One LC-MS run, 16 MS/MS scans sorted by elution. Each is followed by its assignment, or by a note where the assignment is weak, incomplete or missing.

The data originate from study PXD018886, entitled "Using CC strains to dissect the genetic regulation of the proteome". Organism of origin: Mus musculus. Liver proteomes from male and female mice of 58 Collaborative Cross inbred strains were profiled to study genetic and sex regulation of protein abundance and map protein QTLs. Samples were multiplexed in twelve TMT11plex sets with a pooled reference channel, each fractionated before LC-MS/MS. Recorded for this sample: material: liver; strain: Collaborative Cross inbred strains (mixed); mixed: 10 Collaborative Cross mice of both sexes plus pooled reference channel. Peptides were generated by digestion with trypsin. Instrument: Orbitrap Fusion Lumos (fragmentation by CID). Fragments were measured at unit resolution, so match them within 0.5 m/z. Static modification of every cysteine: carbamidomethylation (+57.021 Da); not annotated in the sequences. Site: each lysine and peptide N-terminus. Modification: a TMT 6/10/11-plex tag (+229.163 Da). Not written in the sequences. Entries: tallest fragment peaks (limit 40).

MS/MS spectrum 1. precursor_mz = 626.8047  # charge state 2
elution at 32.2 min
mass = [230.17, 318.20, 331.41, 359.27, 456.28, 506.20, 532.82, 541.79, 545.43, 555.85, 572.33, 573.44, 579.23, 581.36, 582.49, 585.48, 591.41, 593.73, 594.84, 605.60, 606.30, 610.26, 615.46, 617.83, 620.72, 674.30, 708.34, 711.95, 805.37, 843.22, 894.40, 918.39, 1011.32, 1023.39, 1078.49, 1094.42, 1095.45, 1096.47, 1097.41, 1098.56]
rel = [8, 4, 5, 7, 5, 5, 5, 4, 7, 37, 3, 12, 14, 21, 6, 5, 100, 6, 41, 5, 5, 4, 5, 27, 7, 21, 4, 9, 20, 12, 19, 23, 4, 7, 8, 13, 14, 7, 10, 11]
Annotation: y2-NH3 = 318.20 | b1 = 359.27 | b2 = 545.43 | y4 = 579.23 | precursor-H2O²⁺ = 617.83 | b3 = 674.30 | y5 = 708.34 | b4 = 805.37 | y6 = 894.40 | b5 = 918.39 | b6 = 1078.49
Best hit: EWEMLCR
Probability: 99%
Molecular formula: C51[13C]4H86N13[15N]O15S2; Theoretical neutral mass: 1251.5943 Da; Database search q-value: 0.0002; From protein: RRP15-like protein (Rrp15, Q9CYX7)

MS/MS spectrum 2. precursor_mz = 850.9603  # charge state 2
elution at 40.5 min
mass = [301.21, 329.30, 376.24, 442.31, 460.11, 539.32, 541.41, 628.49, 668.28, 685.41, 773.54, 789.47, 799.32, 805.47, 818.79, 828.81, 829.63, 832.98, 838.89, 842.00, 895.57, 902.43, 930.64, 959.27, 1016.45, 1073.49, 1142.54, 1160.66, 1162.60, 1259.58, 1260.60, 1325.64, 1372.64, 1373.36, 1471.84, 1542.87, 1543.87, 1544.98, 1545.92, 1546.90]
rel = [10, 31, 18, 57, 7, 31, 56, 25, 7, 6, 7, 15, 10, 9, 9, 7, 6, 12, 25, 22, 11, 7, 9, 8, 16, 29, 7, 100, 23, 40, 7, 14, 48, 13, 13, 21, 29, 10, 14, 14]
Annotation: a1 = 301.21 | b1 = 329.30 | y1 = 376.24 | b2 = 442.31 | y2 = 539.32 | b3 = 541.41 | b4 = 628.49 | y3 = 668.28 | b5 = 685.41 | y4 = 799.32 | precursor-H2O²⁺ = 842.00 | b7 = 902.43 | y6 = 1016.45 | y7 = 1073.49 | y8-H2O = 1142.54 | y8 = 1160.66 | b9 = 1162.60 | y9 = 1259.58 | y9 isotope = 1260.60 | b10 = 1325.64 | y10 = 1372.64
Best hit: VLVSGGCMEYK
Probability: 99%
Molecular formula: C69[13C]8H127N15[15N]2O21S2; Theoretical neutral mass: 1699.9043 Da; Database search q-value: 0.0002; From protein: Inhibitor of Bruton tyrosine kinase (Ibtk, Q6ZPR6)

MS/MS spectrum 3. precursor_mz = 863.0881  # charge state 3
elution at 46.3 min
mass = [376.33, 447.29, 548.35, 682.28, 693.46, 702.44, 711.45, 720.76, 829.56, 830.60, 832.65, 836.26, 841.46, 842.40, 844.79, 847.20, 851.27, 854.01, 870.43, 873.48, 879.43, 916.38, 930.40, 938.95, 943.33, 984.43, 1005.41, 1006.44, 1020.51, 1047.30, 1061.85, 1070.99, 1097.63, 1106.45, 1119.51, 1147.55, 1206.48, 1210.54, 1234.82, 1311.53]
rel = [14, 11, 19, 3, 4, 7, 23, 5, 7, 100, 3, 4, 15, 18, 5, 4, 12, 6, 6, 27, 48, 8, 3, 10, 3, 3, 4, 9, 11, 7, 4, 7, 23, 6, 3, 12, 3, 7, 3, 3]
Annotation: y1 = 376.33 | y2 = 447.29 | y3 = 548.35 | y4-H2O = 693.46 | b4 = 702.44 | y4 = 711.45 | y10²⁺ = 720.76 | b5 or y12²⁺ = 830.60 | y5 = 842.40 | y13-H2O²⁺ = 870.43 | b13²⁺ = 873.48 | y13²⁺ = 879.43 | b14²⁺ = 938.95 | y14²⁺ = 943.33 | b7 = 984.43 | y6 = 1005.41 | b15²⁺ = 1020.51 | b16²⁺ = 1070.99 | b17-H2O²⁺ = 1097.63 | b17²⁺ = 1106.45 | y7 = 1119.51 | b8 = 1147.55 | y8 = 1206.48
Best hit: TEELQPGYSM(+15.99)SNYMYTAK
Probability: 99%
Molecular formula: C108[13C]8H177N23[15N]2O37S2; Theoretical neutral mass: 2586.2388 Da; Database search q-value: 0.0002; From protein: Regulator of microtubule dynamics protein 2 (Rmdn2, Q8BSE0)

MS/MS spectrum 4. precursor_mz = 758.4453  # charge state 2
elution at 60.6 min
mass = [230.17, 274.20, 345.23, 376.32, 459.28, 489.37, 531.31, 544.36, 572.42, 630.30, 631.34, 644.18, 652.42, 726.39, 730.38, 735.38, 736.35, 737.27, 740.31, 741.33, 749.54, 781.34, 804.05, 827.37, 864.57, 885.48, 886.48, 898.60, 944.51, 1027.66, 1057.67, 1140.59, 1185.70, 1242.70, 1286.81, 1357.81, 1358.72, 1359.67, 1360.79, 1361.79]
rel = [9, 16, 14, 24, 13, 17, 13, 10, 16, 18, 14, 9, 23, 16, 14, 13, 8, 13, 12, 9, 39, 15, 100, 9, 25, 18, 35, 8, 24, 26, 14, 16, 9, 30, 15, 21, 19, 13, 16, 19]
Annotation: y1 = 376.32 | b2 = 459.28 | y2 = 489.37 | a3 = 544.36 | b3 = 572.42 | y3 = 652.42 | b4 = 735.38 | b4 isotope = 736.35 | precursor-H2O²⁺ = 749.54 | b5 = 864.57 | y5 = 944.51 | b6 = 1027.66 | y6 = 1057.67 | b7 = 1140.59 | y7 = 1185.70
Best hit: TQLYEYLK
Probability: 99%
Molecular formula: C66[13C]8H116N12[15N]2O19; Theoretical neutral mass: 1514.8750 Da; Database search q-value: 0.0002; From protein: GRIP and coiled-coil domain-containing protein 2 (Gcc2, Q8CHG3)

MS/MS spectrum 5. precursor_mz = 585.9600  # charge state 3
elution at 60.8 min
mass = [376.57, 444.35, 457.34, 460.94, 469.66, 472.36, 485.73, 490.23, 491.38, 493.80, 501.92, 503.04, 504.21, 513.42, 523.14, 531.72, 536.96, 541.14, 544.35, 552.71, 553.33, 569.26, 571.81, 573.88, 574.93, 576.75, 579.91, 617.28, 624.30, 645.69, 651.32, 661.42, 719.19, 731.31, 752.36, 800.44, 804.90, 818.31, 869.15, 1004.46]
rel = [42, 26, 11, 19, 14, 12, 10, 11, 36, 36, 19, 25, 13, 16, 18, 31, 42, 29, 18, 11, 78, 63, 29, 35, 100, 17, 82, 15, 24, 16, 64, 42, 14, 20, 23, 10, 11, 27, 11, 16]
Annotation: y5²⁺ = 469.66 | y2 = 491.38 | b6-H2O²⁺ = 493.80 | b6²⁺ or b2 = 503.04 | y6²⁺ = 513.42 | b7-H2O²⁺ = 544.35 | b7²⁺ = 553.33 | precursor-H2O³⁺ = 579.91 | b8-H2O²⁺ = 624.30 | y3 = 651.32 | b4 = 731.31 | y4 = 752.36 | b5 = 818.31 | b6 = 1004.46
Best hit: CIPMSWTCDK
Probability: 99%
Molecular formula: C70[13C]8H124N16[15N]2O21S3; Theoretical neutral mass: 1754.8560 Da; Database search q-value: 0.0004; From protein: Prolow-density lipoprotein receptor-related protein 1 (Lrp1, Q91ZX7)

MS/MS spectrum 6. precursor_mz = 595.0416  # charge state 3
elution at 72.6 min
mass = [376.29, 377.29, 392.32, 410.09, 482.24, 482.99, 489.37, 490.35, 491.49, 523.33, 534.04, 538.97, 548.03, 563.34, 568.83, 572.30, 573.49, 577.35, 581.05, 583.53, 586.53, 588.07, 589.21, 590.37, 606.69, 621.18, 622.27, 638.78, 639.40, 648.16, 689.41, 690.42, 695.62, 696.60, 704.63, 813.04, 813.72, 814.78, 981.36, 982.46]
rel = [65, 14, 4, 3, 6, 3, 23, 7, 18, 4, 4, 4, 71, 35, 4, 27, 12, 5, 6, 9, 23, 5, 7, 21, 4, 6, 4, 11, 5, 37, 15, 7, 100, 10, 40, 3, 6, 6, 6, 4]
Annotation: y1 = 376.29 | y1 isotope = 377.29 | b8-H2O²⁺ = 482.24 | y2 = 489.37 | y2 isotope = 490.35 | b8²⁺ = 491.49 | b9²⁺ = 548.03 | b4 = 572.30 | b4 isotope = 573.49 | y3 = 590.37 | b11-H2O²⁺ = 638.78 | b11²⁺ = 648.16 | y4 = 689.41 | y4 isotope = 690.42 | b12-H2O²⁺ = 695.62 | b12²⁺ = 704.63
Best hit: ATGLPPSQIVTIK
Probability: 99%
Molecular formula: C76[13C]8H145N17[15N]2O22; Theoretical neutral mass: 1782.1021 Da; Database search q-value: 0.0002

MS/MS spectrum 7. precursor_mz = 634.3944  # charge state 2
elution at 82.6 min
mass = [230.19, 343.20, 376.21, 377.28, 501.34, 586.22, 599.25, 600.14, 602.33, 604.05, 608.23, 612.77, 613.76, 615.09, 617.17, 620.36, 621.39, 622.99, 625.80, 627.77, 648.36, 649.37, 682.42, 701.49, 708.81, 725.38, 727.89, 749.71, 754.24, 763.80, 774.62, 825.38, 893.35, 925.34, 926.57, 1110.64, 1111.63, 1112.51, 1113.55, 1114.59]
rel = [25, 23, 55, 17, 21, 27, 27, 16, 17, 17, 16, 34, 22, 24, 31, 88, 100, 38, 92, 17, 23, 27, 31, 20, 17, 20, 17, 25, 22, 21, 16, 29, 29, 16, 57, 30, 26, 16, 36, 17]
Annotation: b1 = 343.20 | y1 = 376.21 | y1 isotope = 377.28 | b3 = 501.34 | y3-H2O = 602.33 | y3 = 620.36 | precursor-H2O²⁺ = 625.80 | b4 = 648.36
Best hit: LTGFPFK
Probability: 80%

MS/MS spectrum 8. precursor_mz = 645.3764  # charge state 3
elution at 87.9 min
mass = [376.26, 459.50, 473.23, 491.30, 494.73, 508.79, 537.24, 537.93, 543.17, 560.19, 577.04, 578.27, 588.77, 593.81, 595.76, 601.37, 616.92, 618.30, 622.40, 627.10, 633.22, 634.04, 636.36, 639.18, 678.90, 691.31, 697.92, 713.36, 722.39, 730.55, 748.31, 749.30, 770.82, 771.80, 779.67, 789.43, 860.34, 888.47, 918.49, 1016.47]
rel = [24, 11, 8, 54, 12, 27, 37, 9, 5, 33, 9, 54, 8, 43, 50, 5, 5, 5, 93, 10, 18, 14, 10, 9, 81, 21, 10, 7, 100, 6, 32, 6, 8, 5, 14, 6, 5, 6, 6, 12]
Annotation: y1 = 376.26 | b7²⁺ or y7²⁺ = 459.50 | y2-H2O = 473.23 | y2 = 491.30 | b8²⁺ = 508.79 | b9²⁺ = 537.24 | y9²⁺ = 537.93 | y3 = 578.27 | b10²⁺ = 593.81 | b11²⁺ = 622.40 | b12²⁺ = 678.90 | y4 = 691.31 | b13-H2O²⁺ = 713.36 | b13²⁺ = 722.39 | y5 = 748.31 | y5 isotope = 749.30 | b14-H2O²⁺ = 770.82 | b14²⁺ = 779.67 | b5 = 789.43 | b6 = 860.34 | y7 = 918.49 | b8 = 1016.47
Best hit: GQNFIAGVGLGISDK
Probability: 99%
Molecular formula: C81[13C]8H146N20[15N]2O25; Theoretical neutral mass: 1933.1039 Da; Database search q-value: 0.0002

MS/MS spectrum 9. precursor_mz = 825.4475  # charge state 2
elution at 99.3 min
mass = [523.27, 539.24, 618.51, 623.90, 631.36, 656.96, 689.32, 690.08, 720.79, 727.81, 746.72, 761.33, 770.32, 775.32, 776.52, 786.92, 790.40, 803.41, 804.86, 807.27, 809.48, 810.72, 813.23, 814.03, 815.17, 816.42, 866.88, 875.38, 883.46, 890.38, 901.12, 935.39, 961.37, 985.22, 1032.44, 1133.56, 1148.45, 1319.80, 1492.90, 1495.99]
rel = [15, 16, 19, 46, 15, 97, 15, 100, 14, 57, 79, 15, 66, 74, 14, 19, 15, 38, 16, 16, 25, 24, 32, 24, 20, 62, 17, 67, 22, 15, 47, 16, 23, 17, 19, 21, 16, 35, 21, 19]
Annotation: b3 = 618.51 | b4 = 689.32 | y7 = 775.32 | precursor-H2O²⁺ = 816.42 | b6 = 875.38 | y8 = 890.38 | y9 = 961.37 | y10 = 1032.44 | y11 = 1133.56 | b9 = 1148.45 | y12 = 1319.80
Best hit: TWTAADMAALITR
Probability: 99%
Molecular formula: C70[13C]4H121N18[15N]O21S; Theoretical neutral mass: 1648.8810 Da; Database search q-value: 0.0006

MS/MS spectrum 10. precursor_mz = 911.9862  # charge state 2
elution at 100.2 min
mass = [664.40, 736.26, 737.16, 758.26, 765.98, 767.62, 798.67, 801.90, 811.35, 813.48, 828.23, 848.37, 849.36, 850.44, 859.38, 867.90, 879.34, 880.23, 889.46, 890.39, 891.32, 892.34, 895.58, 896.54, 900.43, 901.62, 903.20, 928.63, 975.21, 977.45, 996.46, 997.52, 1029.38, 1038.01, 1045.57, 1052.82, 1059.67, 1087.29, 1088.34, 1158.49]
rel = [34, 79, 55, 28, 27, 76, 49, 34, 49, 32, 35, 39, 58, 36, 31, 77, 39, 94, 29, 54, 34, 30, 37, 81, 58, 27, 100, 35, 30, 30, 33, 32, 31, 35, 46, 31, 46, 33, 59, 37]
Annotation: y5 = 664.40 | b4 = 736.26 | b5 = 849.36 | b5 isotope = 850.44 | precursor-H2O²⁺ = 903.20 | b6 = 996.46 | y8 = 1087.29
Best hit: DLYDIFYSSGGK
Probability: 90%
Molecular formula: C79[13C]8H129N15[15N]2O25; Theoretical neutral mass: 1821.9555 Da; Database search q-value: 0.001; From protein: Zinc finger protein 318 (Znf318, Q99PP2)

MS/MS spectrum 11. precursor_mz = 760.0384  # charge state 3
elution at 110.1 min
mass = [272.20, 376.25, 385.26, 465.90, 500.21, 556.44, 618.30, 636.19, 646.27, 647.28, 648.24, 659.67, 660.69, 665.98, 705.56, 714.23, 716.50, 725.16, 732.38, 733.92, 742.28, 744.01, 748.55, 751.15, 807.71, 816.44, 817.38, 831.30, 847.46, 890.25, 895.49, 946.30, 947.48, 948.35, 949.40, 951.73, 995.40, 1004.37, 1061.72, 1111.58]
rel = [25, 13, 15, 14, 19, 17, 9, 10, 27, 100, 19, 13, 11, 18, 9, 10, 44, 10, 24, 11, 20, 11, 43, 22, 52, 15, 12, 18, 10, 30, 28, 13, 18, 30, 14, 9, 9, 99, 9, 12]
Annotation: y2 = 272.20 | a2 = 376.25 | y3 = 385.26 | y4 = 500.21 | b9²⁺ = 556.44 | b10²⁺ = 636.19 | y5 = 647.28 | y5 isotope = 648.24 | y10²⁺ = 665.98 | b11²⁺ = 716.50 | b6 = 748.55 | b13-H2O²⁺ = 807.71 | b13²⁺ = 816.44 | y7 = 847.46 | b15²⁺ = 947.48 | b8 = 948.35 | b8 isotope = 949.40 | b16²⁺ = 1004.37 | b9 = 1111.58
Best hit: SSSGSISLYCCSIFDLPR
Probability: 90%
Molecular formula: C95[13C]4H157N24[15N]O32S2; Theoretical neutral mass: 2277.0972 Da; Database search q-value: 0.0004; From protein: Thiopurine S-methyltransferase (Tpmt, O55060)

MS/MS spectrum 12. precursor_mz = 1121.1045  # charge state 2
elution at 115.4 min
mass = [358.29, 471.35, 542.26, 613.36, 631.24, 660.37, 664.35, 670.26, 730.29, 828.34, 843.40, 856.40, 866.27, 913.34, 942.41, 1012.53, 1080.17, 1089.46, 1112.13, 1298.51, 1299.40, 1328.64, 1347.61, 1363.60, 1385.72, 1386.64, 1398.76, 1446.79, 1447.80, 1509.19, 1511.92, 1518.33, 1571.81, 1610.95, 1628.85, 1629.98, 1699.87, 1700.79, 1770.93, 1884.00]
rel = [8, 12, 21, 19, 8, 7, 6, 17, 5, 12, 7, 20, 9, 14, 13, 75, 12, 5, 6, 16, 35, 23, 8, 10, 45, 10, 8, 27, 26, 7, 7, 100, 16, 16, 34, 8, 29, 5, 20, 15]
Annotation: b1 = 358.29 | b2 = 471.35 | b3 = 542.26 | b4 = 613.36 | y6 = 631.24 | b5 = 670.26 | y7 = 730.29 | a6 = 828.34 | y8 = 843.40 | b6 = 856.40 | b7 = 913.34 | y9 or y18²⁺ = 942.41 | precursor-H2O²⁺ = 1112.13 | y12 = 1328.64 | y13 = 1385.72 | y13 isotope = 1386.64 | b11 = 1398.76 | b12 = 1511.92 | y14 = 1571.81 | b13 = 1610.95 | y15 = 1628.85 | y15 isotope = 1629.98 | y16 = 1699.87 | y16 isotope = 1700.79 | y17 = 1770.93 | y18 = 1884.00
Best hit: QLAAGWGPCEVLVSNALAR
Probability: 99%
Molecular formula: C96[13C]4H162N27[15N]O28S; Theoretical neutral mass: 2240.1939 Da; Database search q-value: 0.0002; From protein: Lysosomal alpha-mannosidase (Man2b1, O09159)

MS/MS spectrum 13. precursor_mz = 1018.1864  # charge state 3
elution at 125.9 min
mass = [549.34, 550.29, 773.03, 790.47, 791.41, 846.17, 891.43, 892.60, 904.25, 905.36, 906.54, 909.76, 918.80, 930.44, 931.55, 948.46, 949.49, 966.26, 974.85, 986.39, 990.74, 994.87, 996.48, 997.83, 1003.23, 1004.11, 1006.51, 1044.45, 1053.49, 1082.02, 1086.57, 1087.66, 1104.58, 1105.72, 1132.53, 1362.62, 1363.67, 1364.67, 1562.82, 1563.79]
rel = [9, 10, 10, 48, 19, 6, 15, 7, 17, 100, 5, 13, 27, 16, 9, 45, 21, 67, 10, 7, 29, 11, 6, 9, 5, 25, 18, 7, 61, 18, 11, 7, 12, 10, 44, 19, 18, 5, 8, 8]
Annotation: y5 = 790.47 | y5 isotope = 791.41 | y15²⁺ = 846.17 | y6 = 891.43 | y6 isotope = 892.60 | b14²⁺ = 918.80 | y7-H2O = 930.44 | y7-H2O isotope = 931.55 | y7 = 948.46 | y7 isotope = 949.49 | b15²⁺ = 974.85 | b17²⁺ = 1053.49 | b18²⁺ = 1082.02 | y9-H2O = 1086.57 | y9-H2O isotope = 1087.66 | y9 = 1104.58 | y9 isotope = 1105.72 | b19²⁺ = 1132.53 | b9 = 1362.62 | b9 isotope = 1363.67 | b11 = 1562.82 | b11 isotope = 1563.79
Best hit: LYSM(+15.99)GCYEISLGDTIGVGTPGLM(+15.99)K
Probability: 90%
Molecular formula: C128[13C]8H220N28[15N]2O42S3; Theoretical neutral mass: 3051.5373 Da; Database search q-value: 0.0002; From protein: Hydroxymethylglutaryl-CoA lyase, mitochondrial (Hmgcl, P38060)

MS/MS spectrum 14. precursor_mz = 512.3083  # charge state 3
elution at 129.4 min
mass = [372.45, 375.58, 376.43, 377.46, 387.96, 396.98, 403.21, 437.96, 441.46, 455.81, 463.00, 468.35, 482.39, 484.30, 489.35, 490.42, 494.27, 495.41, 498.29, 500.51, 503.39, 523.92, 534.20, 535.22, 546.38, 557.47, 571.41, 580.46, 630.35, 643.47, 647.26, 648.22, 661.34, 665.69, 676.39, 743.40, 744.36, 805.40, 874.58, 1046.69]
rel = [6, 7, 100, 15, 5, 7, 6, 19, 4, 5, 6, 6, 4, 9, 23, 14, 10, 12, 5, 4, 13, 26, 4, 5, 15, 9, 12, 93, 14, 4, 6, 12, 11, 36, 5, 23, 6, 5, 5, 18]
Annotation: b5²⁺ = 372.45 | y1 = 376.43 | y1 isotope = 377.46 | y5²⁺ = 396.98 | b6²⁺ = 437.96 | y2 = 489.35 | b7²⁺ = 495.41 | b8²⁺ = 523.92 | y3 = 546.38 | b9-H2O²⁺ = 571.41 | b9²⁺ = 580.46 | b4 = 630.35 | y4-H2O = 643.47 | y4 = 661.34 | b5 = 743.40 | b5 isotope = 744.36 | b6 = 874.58 | b8 = 1046.69
Best hit: LVGMLMDGLK
Probability: 99%
Molecular formula: C63[13C]8H125N13[15N]2O17S2; Theoretical neutral mass: 1533.9028 Da; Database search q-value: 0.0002; From protein: Ectonucleotide pyrophosphatase/phosphodiesterase family member 1 (Enpp1, P06802)

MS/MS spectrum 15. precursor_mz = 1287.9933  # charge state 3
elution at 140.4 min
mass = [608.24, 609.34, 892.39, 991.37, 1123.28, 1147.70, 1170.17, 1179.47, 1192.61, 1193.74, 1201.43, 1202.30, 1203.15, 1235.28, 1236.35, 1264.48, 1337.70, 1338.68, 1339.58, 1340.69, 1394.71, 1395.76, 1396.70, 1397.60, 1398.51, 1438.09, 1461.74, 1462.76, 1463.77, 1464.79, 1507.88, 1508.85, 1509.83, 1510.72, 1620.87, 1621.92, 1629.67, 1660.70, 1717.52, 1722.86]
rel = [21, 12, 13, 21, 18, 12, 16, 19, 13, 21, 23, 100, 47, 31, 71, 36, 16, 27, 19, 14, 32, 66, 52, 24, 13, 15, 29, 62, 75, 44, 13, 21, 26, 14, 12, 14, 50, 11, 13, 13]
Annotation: b3 = 608.24 | y26³⁺ = 991.37 | y20-NH3²⁺ or y20-H2O²⁺ = 1192.61 | y20²⁺ = 1201.43 | y9 = 1337.70 | y10 = 1394.71 | b11 = 1461.74 | y11 = 1507.88 | y12 = 1620.87 | y12 isotope = 1621.92
Best hit: CFAPWVGVAEDPVTGSTHTLLGPYWSEELGK
Probability: 60%

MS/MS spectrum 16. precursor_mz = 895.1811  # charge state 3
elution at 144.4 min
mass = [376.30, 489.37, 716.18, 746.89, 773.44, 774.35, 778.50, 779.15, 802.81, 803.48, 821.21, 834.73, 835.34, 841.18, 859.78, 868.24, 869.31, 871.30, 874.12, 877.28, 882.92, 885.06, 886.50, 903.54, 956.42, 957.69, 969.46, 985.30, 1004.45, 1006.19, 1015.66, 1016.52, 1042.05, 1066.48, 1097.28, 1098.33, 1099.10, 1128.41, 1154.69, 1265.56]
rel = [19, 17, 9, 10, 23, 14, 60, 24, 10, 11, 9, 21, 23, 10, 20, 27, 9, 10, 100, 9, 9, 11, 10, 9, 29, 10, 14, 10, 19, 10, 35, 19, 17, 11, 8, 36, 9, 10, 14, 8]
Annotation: y1 = 376.30 | y2 = 489.37 | y18³⁺ = 746.89 | y5 = 773.44 | y5 isotope = 774.35 | b12²⁺ = 778.50 | b13²⁺ = 835.34 | b15²⁺ = 956.42 | b7 = 1004.45 | y7 = 1015.66 | y7 isotope = 1016.52 | b18²⁺ = 1098.33
Best hit: ESIQM(+15.99)AVGPFLHILEGNLLK
Probability: 90%
Molecular formula: C117[13C]8H205N27[15N]2O33S; Theoretical neutral mass: 2682.5184 Da; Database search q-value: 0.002; From protein: Lysophosphatidic acid phosphatase type 6 (Acp6, Q8BP40)